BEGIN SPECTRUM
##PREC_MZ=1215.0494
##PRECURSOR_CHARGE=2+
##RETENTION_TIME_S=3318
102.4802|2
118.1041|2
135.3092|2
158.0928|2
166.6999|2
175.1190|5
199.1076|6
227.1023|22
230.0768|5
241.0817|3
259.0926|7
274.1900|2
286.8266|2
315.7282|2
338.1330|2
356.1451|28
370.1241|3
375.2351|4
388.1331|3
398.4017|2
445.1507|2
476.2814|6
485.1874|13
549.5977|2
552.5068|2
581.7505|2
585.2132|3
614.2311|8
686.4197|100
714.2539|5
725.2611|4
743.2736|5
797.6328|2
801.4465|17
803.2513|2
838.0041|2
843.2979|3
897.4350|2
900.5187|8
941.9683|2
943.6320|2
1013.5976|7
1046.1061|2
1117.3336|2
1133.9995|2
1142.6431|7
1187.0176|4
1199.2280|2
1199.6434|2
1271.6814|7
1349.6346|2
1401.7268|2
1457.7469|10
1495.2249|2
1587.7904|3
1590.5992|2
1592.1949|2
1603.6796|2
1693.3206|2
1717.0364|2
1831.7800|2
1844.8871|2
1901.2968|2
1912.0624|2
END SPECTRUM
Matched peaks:
175.1190 → y1 +R
274.1900 → y2 +V
375.2351 → y3 +T
476.2814 → y4 +T
686.4197 → y6 +PL
801.4465 → y7 +D
900.5187 → y8 +V
1013.5976 → y9 +L
1142.6431 → y10 +E
1271.6814 → y11 +E
158.0928 → y1-NH3
227.1023 → a2
356.1451 → a3
241.0817 → int(EE-H2O)
259.0926 → int(EE)
370.1241 → int(EEE-H2O)
388.1331 → int(EEE)
485.1874 → int(PEEE)
614.2311 → int(PEEEE)
743.2736 → int(PEEEEE)
Best match: [Acetyl]-DPEEEEEEEEELVDPLTTVR (0.99)
Modified residues: acetylation on the N-terminus; Calculated monoisotopic mass: 2428.0653 Da; Precursor mass error: +7.8 ppm; Precursor neutral mass: 2428.084 Da; Stretches of unproven order: D1-E9, P15-L16

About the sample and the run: The sample was obtained from Homo sapiens. Sample conditions: clinical group: histologically normal; time: adult; material: heart; extract: basic reversed-phase peptide fractionation; method: basic reversed-phase fractionation, LTQ Orbitrap Velos; fraction: 03. Acquired with HCD fragmentation.